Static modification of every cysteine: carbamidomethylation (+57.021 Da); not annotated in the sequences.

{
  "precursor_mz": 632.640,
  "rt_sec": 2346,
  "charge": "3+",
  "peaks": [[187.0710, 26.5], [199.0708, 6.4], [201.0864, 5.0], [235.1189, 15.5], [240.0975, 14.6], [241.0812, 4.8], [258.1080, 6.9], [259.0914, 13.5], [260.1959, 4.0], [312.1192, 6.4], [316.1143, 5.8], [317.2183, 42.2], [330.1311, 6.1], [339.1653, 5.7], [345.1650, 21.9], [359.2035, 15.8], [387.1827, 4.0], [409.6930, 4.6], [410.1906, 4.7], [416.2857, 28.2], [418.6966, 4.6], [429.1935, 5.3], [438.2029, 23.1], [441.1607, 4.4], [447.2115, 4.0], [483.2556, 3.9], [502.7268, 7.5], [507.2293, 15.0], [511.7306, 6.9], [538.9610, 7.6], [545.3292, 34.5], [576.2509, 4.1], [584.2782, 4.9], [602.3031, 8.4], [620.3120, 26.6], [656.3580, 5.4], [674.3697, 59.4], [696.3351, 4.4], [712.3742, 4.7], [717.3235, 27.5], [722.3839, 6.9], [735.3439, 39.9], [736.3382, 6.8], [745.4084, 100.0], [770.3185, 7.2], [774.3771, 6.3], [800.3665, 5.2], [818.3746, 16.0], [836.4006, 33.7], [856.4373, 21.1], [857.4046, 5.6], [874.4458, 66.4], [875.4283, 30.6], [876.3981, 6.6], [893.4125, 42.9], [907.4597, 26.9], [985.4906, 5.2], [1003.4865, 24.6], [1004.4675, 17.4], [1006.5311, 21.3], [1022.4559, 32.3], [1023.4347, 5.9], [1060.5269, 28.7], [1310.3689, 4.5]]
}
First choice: HPQGSLDTGEEAEEVGLK, confident, 99%
Calculated mass: 1894.8908 Da
Bond coverage: 13 of 17
Measured neutral mass: 1894.898 Da
Order not fixed by the main ion series: H1-P2, Q3-S5, L17-K18
Ion assignments: 260.1959 y2, 317.2183 y3, 416.2857 y4, 545.3292 y5, 674.3697 y6, 745.4084 y7, 874.4458 y8, 1003.4865 y9, 1060.5269 y10, 235.1189 b2, 507.2293 b5, 620.3120 b6, 735.3439 b7, 836.4006 b8, 418.6966 b8^2, 893.4125 b9, 447.2115 b9^2, 1022.4559 b10, 511.7306 b10^2, 576.2509 b11^2, 656.3580 y6-18, 856.4373 y8-18, 985.4906 y9-18, 345.1650 b3-18, 602.3031 b6-18, 717.3235 b7-18, 818.3746 b8-18, 409.6930 b8-18^2, 410.1906 b8-17^2, 876.3981 b9-17, 438.2029 b9-18^2, 502.7268 b10-18^2, 187.0710 internal GE, 201.0864 internal EA, 241.0812 internal EE-18, 259.0914 internal EE, 312.1192 internal EEA-18, 316.1143 internal GEE, 330.1311 internal EEA, 483.2556 internal PQGSL

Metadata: Species: Homo sapiens. Protein cleavage by trypsin. Dissociation method: HCD.